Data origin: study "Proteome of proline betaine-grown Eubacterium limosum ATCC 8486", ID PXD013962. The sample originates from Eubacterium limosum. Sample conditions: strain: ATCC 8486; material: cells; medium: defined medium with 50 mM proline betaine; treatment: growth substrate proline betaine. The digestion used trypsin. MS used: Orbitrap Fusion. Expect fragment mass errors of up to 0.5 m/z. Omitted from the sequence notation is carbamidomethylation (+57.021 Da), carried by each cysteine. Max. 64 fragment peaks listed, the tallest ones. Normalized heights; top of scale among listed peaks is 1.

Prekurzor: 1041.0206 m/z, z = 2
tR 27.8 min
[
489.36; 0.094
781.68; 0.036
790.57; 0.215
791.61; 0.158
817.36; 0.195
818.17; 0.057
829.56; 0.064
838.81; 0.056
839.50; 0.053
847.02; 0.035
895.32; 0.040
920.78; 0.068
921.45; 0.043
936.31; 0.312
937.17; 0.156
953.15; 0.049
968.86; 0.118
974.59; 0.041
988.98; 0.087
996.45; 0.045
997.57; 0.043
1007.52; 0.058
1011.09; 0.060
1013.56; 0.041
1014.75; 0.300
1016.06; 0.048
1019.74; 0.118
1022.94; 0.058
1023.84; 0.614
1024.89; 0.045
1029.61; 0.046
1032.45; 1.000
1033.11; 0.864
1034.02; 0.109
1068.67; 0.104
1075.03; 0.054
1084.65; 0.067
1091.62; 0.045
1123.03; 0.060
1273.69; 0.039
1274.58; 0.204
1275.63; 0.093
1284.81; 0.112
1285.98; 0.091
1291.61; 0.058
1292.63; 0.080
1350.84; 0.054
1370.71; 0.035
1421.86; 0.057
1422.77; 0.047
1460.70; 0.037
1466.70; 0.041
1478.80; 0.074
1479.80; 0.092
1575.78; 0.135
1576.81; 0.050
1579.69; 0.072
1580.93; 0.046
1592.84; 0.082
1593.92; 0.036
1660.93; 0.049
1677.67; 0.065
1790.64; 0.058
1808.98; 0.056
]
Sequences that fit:
- QIFITGHSEYDWDTLKK [high]
Modifications: none
Calculated mass: 2080.0266 Da
Backbone bonds with an ion: 8 of 16
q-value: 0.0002
Stretches of unproven order: Q1-I2, I4-T5, S8-E9, Y10-D11, W12-D13, T14-K17
Fragment ions:
[
489.36; 0.094 y4
781.68; 0.036 ?
790.57; 0.215 y6
791.61; 0.158 ?
817.36; 0.195 ?
818.17; 0.057 ?
829.56; 0.064 ?
838.81; 0.056 ?
839.50; 0.053 ?
847.02; 0.035 y14^2
895.32; 0.040 ?
920.78; 0.068 y15^2
921.45; 0.043 ?
936.31; 0.312 ?
937.17; 0.156 ?
953.15; 0.049 ?
968.86; 0.118 ?
974.59; 0.041 ?
988.98; 0.087 ?
996.45; 0.045 ?
997.57; 0.043 ?
1007.52; 0.058 ?
1011.09; 0.060 ?
1013.56; 0.041 b9
1014.75; 0.300 ?
1016.06; 0.048 ?
1019.74; 0.118 ?
1022.94; 0.058 ?
1023.84; 0.614 ?
1024.89; 0.045 ?
1029.61; 0.046 ?
1032.45; 1.000 precursor-H2O^2
1033.11; 0.864 ?
1034.02; 0.109 ?
1068.67; 0.104 y8
1075.03; 0.054 ?
1084.65; 0.067 ?
1091.62; 0.045 ?
1123.03; 0.060 ?
1273.69; 0.039 b11-H2O
1274.58; 0.204 b11-NH3
1275.63; 0.093 b11-NH3 isotope
1284.81; 0.112 y10
1285.98; 0.091 y10 isotope
1291.61; 0.058 b11
1292.63; 0.080 ?
1350.84; 0.054 ?
1370.71; 0.035 ?
1421.86; 0.057 y11
1422.77; 0.047 y11 isotope
1460.70; 0.037 ?
1466.70; 0.041 ?
1478.80; 0.074 y12
1479.80; 0.092 ?
1575.78; 0.135 b13-NH3
1576.81; 0.050 b13-NH3 isotope
1579.69; 0.072 ?
1580.93; 0.046 ?
1592.84; 0.082 b13
1593.92; 0.036 b13 isotope
1660.93; 0.049 ?
1677.67; 0.065 ?
1790.64; 0.058 ?
1808.98; 0.056 ?
]